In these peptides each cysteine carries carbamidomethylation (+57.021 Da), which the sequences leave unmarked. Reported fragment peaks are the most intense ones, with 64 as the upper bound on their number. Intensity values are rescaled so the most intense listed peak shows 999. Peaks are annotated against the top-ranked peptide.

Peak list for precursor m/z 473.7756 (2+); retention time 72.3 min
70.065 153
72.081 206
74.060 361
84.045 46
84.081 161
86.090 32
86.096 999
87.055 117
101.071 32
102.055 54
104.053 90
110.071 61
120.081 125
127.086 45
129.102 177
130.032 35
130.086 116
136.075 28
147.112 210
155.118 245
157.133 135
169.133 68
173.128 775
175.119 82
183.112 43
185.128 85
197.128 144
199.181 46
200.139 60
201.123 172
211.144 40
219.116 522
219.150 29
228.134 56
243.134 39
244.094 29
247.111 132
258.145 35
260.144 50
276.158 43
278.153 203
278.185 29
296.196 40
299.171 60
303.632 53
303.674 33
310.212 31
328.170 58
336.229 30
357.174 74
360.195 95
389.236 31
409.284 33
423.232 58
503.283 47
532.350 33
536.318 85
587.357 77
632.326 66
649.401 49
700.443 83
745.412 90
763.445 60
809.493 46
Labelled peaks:
imm. P	70.065
imm. V	72.081
imm. K-NH3	84.081
imm. L/I	86.096
imm. M	104.053
y1-H2O	129.102
y1-NH3	130.086
y1	147.112
b2-CH4SO	183.112
a2	219.116
b2	247.111
y2-H2O	260.144
y2	278.153
b3-CH4SO	296.196
internal-LPV	310.212
internal-PVM	328.170
b3	360.195
b4-CH4SO	409.284
y5	587.357
y6	700.443
Interpretation: M(+15.99)VLLPVMK, fairly confident
Chemical formula: C43H79N9O10S2
Precursor mass error: -2.6 ppm
Bond coverage: 4 of 7
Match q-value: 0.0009
Protein's organism: Homo sapiens

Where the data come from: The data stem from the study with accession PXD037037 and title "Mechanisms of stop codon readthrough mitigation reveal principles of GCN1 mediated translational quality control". Organisms in this study: Caenorhabditis elegans and Homo sapiens. Cleavage enzyme: trypsin. Recorded with HCD fragmentation (instrument: Q Exactive HF).